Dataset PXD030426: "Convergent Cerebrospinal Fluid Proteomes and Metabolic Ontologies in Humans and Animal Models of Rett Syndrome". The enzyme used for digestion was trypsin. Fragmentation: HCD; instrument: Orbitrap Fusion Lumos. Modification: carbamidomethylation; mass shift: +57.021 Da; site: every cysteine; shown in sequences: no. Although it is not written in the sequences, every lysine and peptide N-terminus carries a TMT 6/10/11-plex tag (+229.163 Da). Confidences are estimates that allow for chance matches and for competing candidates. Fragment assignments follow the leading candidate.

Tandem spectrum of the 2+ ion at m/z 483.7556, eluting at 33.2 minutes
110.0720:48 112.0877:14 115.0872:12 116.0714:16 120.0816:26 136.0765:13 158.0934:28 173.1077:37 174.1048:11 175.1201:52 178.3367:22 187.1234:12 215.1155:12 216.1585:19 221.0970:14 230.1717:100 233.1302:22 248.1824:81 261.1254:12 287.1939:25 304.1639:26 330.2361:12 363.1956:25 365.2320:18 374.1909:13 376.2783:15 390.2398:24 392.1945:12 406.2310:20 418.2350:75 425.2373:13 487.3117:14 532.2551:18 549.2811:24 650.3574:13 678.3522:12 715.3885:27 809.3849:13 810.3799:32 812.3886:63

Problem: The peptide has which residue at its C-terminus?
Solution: Arginine, symbol R.

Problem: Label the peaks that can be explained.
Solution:
175.1201	y1
549.2811	y5
287.1939	b1
418.2350	b2
678.3522	b4
158.0934	y1-NH3
215.1155	y2-NH3
532.2551	y5-NH3
390.2398	a2
650.3574	a4
112.0877	immonium R-NH3
136.0765	immonium Y
230.1717	cleaved tag

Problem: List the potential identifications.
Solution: GMPYGGR (95%)

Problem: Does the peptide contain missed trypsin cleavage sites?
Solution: None present.

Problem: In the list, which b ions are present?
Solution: b1, b2 and b4.

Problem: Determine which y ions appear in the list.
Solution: y1 and y5.

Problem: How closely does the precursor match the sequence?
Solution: Theoretical m/z = 483.7551, thus error = +1.1 ppm.